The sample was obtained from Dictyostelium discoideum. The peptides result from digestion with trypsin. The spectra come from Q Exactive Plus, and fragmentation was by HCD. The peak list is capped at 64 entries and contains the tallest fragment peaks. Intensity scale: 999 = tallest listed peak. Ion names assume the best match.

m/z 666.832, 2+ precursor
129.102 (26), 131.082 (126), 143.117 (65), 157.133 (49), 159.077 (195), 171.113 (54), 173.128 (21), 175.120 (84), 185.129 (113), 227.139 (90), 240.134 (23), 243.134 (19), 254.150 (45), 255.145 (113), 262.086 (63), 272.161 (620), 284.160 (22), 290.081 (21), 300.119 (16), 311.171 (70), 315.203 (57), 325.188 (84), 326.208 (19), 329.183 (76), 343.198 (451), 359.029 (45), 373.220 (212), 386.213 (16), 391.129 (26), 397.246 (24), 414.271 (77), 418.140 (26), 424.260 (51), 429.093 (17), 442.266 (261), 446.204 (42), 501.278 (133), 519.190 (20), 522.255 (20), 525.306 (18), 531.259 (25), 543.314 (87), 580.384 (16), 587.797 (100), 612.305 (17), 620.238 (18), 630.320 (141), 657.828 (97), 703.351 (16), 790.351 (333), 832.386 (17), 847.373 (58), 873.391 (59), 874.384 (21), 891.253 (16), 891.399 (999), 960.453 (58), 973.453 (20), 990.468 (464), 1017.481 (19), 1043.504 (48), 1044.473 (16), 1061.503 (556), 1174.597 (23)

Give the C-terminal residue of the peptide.
Arginine, written R.

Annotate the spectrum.
891.40 [y7+], 272.16 [b3+], 1061.50 [b10+], 990.47 [y8+], 343.20 [b4+], 790.35 [y6+], 442.27 [b5+], 373.22 [y3+], 159.08 [b2+], 630.32 [y5+], 501.28 [y4+], 131.08 [a2+], 255.15 [y2-NH3+], 185.13 [internal AI], 587.80 [y10++], 657.83 [prec-H2O++], 543.31 [b6+], 325.19 [b4-H2O+], 175.12 [y1+], 414.27 [a5+], 143.12 [internal AV-CO], 262.09 [internal TC[Carbamidomethyl]], 873.39 [y7-H2O+], 960.45 [b9+], 315.20 [a4+], 171.11 [internal AV], 424.26 [b5-H2O+], 157.13 [internal AI-CO], 1043.50 [y9-H2O+], 254.15 [b3-H2O+], 446.20 [y7++], 391.13 [internal TC[Carbamidomethyl]E], 418.14 [internal C[Carbamidomethyl]EQ], 531.26 [y9++], 1174.60 [y10+], 290.08 [internal C[Carbamidomethyl]E], 522.26 [y9-H2O++], 519.19 [internal TC[Carbamidomethyl]EQ], 525.31 [b6-H2O+], 832.39 [b8+], 612.31 [y5-H2O+], 1044.47 [b10-NH3+], 703.35 [b7+]

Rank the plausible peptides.
1) SAIAVTC[Carbamidomethyl]EQTPR | confident

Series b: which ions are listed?
b2, b3, b4, b5, b6, b7, b8, b9 and b10.

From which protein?
Large ribosomal subunit protein eL13 (rpl13, Q54E20), residues 156 to 167.

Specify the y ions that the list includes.
y1, y3, y4, y5, y6, y7, y8, y9 and y10.